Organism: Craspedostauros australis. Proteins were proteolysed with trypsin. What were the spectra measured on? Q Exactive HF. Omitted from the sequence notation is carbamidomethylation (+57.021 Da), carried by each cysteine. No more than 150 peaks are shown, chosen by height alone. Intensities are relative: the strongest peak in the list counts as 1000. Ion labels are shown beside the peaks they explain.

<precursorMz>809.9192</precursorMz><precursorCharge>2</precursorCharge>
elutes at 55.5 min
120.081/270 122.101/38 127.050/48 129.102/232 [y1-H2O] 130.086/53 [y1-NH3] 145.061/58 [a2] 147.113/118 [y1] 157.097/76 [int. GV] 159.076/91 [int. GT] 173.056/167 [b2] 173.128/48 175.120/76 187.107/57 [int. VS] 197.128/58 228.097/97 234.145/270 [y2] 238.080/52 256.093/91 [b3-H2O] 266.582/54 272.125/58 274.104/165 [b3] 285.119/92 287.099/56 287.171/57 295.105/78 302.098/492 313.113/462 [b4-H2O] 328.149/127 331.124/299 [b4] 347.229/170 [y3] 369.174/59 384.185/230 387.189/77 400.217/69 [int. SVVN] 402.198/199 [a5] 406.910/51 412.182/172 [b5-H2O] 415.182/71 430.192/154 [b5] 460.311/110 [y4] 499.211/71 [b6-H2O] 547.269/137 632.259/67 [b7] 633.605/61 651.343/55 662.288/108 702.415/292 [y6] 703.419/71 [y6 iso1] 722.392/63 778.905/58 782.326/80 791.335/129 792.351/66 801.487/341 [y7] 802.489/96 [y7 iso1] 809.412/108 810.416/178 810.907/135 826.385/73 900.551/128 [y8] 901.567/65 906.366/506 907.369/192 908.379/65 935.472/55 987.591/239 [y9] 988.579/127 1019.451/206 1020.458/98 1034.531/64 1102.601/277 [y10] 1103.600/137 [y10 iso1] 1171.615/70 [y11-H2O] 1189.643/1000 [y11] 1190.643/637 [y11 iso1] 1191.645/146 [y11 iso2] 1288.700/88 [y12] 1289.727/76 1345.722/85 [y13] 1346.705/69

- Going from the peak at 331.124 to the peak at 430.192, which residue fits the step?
  The residue mass of valine (V) is 99.068, which matches the gap of 99.068.

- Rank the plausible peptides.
  - DGTGVSDSVVNQLLSK (firm, 99%)

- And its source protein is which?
  Vesicle-fusing ATPase (CAUS1442_LOCUS7966, A0A7R9WX02), residues 298 to 313 (shared; other genes: 1).

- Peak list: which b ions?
  b2, b3, b4, b5 and b7.

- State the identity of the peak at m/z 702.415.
  m/z 702.415 is assigned as y6, that is, the last 6 residues (NQLLSK), charge 1+.

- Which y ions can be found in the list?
  y1, y2, y3, y4, y6, y7, y8, y9, y10, y11, y12 and y13.